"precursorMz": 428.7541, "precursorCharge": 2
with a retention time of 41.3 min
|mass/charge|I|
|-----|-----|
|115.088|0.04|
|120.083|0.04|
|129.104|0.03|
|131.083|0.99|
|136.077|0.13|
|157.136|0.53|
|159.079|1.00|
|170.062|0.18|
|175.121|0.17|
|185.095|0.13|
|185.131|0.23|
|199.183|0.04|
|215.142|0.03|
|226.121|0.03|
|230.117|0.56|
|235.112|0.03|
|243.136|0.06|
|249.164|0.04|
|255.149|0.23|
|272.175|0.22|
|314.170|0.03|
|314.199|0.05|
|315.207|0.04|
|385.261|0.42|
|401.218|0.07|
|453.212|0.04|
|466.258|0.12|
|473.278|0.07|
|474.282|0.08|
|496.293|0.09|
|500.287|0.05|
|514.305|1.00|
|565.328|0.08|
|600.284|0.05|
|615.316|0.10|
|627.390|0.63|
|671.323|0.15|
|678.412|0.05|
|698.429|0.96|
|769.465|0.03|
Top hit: SAALELPR
Match probability: 0.99
Calculated mass: 855.4814 Da | Precursor mass error: +14.3 ppm | Measured neutral mass: 855.494 Da | Residues the ladder does not order: none
Identified fragments: y_1 = 175.12, y_2 = 272.18, y_3 = 385.26, y_4 = 514.31, y_5 = 627.39, y_5(2+) = 314.20, y_6 = 698.43, y_7 = 769.47, b_2 = 159.08, b_3 = 230.12, y_2-NH3 = 255.15, y_4-H2O = 496.29, a_2 = 131.08, internal-AL-CO = 157.14, internal-AL = 185.13, internal-LE-CO = 215.14, internal-LE = 243.14

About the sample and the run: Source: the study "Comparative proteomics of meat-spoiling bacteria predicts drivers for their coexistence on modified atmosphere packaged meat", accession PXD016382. The sample: material: bacterial cells; medium: meat simulation medium; time: exponential growth phase. Proteolysis: trypsin. Instrument and fragmentation method: Q Exactive HF-X, HCD.